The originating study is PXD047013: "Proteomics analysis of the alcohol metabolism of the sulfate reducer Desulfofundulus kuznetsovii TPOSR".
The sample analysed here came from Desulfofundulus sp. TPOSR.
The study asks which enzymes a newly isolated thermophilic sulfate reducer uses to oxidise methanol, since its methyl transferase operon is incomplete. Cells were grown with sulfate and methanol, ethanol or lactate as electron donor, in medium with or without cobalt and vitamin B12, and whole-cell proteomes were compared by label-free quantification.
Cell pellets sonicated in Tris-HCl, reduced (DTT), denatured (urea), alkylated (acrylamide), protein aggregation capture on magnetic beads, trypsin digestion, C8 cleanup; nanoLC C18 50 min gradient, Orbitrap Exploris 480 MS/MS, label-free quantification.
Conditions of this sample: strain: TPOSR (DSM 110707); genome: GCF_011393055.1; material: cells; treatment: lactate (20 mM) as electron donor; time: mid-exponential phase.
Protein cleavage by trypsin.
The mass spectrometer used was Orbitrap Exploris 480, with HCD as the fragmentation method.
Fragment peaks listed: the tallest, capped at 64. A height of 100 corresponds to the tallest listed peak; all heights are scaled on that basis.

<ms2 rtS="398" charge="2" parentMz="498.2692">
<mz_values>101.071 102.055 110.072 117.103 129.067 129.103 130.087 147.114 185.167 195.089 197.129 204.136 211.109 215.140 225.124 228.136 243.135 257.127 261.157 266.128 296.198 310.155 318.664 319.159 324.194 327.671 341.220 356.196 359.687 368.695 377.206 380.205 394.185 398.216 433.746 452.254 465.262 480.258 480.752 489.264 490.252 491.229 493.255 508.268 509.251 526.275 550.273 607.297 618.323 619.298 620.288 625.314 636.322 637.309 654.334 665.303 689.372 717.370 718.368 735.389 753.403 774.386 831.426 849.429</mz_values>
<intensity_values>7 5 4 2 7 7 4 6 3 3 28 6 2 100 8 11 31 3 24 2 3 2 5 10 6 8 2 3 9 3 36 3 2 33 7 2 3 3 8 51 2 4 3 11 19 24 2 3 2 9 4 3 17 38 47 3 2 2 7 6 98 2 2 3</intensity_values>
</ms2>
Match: EIVQQHGGK (0.99)
Mods: none | Chemical formula: C42H70N14O14 | Calculated mass: 994.5196 Da | Intensity explained: 80% | Backbone bonds with an ion: 8 of 8
Ions assigned:
101.071 → imm Q
102.055 → a1
110.072 → imm H
129.103 → y1-H2O
130.087 → y1-NH3
147.114 → y1
195.089 → internal-HG
204.136 → y2
215.140 → a2
225.124 → b2-H2O
228.136 → internal-VQ
243.135 → b2
257.127 → internal-QQ
261.157 → y3
266.128 → internal-QH
319.159 → y6-NH3^2
324.194 → b3-H2O
327.671 → y6^2
341.220 → internal-IVQ
356.196 → internal-VQQ
368.695 → y7-NH3^2
377.206 → y7^2
380.205 → y4-H2O
394.185 → internal-QQH
398.216 → y4
433.746 → y8^2
452.254 → b4-H2O
489.264 → parent-H2O^2
493.255 → internal-VQQH
509.251 → y5-NH3
526.275 → y5
637.309 → y6-NH3
654.334 → y6
717.370 → b6-H2O
753.403 → y7
774.386 → b7-H2O
849.429 → b8